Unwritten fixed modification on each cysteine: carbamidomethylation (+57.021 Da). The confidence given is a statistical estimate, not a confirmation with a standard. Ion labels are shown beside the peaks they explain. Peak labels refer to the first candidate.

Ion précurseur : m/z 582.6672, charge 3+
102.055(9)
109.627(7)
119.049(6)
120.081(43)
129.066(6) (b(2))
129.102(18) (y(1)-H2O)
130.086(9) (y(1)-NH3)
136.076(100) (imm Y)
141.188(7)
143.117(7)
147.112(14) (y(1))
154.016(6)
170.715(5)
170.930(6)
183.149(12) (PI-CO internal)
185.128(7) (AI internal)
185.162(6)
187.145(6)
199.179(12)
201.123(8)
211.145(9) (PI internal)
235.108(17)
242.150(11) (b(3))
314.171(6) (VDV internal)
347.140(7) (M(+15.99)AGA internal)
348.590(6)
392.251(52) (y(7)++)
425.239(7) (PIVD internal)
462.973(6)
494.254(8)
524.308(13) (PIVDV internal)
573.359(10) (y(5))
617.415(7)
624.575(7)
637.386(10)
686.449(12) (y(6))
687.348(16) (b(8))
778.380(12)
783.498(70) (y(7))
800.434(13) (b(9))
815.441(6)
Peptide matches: {"GAIVM(+15.99)AGAIYPIVDVLK": "firm, 99%"}
Modifications: oxidation on M5; Intensity explained: 65%; Bonds covered: 8 of 16; Measured neutral mass: 1744.980 Da

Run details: Sample origin: Marchantia polymorpha. The protease here was trypsin. MS instrument: Q Exactive Plus | fragmentation: HCD.